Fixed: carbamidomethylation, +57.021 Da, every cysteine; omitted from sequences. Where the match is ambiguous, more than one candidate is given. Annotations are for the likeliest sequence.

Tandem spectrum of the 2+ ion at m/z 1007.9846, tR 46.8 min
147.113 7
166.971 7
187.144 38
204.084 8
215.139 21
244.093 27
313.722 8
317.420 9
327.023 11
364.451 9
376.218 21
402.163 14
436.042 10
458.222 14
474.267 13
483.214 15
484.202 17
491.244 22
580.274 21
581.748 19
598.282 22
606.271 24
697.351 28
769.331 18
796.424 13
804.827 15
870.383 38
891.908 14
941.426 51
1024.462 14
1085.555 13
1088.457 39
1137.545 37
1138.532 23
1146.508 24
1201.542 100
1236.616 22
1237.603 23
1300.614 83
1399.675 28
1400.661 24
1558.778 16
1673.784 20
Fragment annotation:
- y(1), 147.113
- a(2), 187.144
- b(2), 215.139
- internal QD, 244.093
- y(4), 376.218
- internal QDGT, 402.163
- b(4), 458.222
- y(5), 491.244
- b(6)-H2O, 598.282
- y(6), 606.271
- b(7)-H2O, 697.351
- y(7), 769.331
- b(8)-H2O, 796.424
- y(8), 870.383
- y(17)-H2O 2+, 891.908
- y(9), 941.426
- y(10)-CH4SO, 1024.462
- y(10), 1088.457
- y(11)-CH4SO, 1137.545
- y(11), 1201.542
- y(12)-CH4SO, 1236.616
- y(12), 1300.614
- y(13), 1399.675
Shortlist:
#1 TIQDGTVVLM(ox)ATYDDGATK (99%)
Mods: oxidation on M10
Calculated monoisotopic mass: 2013.9565 Da
Backbone bonds with an ion: 13 of 18
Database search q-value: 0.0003
Source protein: Protein FAM3C (Fam3c, Q91VU0)
Location: 138-156
Protein's organism: Mus musculus
Neutral mass: 2013.955 Da

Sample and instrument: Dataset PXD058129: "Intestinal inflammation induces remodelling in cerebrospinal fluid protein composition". The sample comes from Mus musculus. The peptides come from proteins digested with trypsin. The measurements were made on Q Exactive.